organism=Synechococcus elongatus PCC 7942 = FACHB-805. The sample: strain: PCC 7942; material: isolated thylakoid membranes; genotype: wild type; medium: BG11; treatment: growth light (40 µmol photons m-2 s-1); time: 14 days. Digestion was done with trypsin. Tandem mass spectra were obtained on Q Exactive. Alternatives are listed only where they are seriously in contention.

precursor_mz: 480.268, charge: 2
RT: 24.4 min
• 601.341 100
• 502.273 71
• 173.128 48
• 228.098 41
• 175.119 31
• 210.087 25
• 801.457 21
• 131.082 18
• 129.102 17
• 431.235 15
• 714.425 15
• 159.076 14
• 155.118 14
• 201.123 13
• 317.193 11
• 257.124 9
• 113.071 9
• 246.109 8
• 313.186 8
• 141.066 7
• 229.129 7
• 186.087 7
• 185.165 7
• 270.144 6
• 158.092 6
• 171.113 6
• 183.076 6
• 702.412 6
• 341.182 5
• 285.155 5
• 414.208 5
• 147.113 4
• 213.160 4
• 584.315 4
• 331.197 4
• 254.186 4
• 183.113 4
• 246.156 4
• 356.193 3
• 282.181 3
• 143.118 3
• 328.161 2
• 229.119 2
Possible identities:
  ASSIVANAAR - secure, 99%
Bonds covered: 8 of 9
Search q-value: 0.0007
Neutral mass: 958.521 Da
Termini: one end was not made by the enzyme
Residues whose order the peaks leave open: A1-S2
Peak labels:
601.341 → y6
502.273 → y5
173.128 → int SI-CO
228.098 → b3-H2O
175.119 → y1
801.457 → y8
131.082 → a2
431.235 → y4
714.425 → y7
159.076 → b2
201.123 → int SI
317.193 → y3
257.124 → int ANA
246.109 → b3
141.066 → b2-H2O
229.129 → y2-NH3
186.087 → int AN
185.165 → int IV-CO
158.092 → y1-NH3
171.113 → int VA
341.182 → b4-H2O
285.155 → int VAN
414.208 → y4-NH3
213.160 → int IV
584.315 → y6-NH3
183.113 → int SI-H2O
246.156 → y2
356.193 → int VANA
143.118 → int VA-CO
328.161 → int ANAA